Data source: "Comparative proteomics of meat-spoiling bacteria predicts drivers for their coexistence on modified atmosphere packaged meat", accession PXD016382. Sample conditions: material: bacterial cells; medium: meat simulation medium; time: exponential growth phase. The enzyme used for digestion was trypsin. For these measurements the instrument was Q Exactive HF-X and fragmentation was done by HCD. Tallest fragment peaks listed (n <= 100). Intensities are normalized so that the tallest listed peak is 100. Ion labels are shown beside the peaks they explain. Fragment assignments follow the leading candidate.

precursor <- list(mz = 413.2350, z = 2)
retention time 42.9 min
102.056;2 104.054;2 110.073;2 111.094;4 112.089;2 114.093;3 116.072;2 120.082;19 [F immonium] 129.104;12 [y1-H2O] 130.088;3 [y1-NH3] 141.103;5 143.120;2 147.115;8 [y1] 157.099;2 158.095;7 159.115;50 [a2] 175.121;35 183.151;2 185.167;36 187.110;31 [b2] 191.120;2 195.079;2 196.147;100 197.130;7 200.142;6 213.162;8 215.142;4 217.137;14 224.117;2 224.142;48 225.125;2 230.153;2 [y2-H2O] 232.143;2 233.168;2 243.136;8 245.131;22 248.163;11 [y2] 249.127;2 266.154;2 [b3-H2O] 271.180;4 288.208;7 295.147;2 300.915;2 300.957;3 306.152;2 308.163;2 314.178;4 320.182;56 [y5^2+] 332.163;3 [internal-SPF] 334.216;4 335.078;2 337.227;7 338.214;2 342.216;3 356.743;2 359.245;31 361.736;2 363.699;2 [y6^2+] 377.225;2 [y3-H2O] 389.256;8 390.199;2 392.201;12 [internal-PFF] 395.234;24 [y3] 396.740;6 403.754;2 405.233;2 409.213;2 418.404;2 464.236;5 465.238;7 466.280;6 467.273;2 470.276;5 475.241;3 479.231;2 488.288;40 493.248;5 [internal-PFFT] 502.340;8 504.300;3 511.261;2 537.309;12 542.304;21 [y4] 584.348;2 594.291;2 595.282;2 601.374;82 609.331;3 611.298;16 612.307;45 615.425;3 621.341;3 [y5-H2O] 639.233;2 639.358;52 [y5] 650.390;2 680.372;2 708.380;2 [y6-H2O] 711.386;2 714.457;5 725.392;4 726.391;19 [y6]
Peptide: VSPFFTK 99%
PTMs: none; Molecular formula: C41H60N8O10; Theoretical neutral mass: 824.4432 Da; Precursor mass error: +14.8 ppm; Intensity explained: 33%; Protein match: Chemotaxis protein (KII88_09405, A0AB35G1P0); Location: 30-36; Precursor neutral mass: 824.455 Da; Residues the ladder does not order: none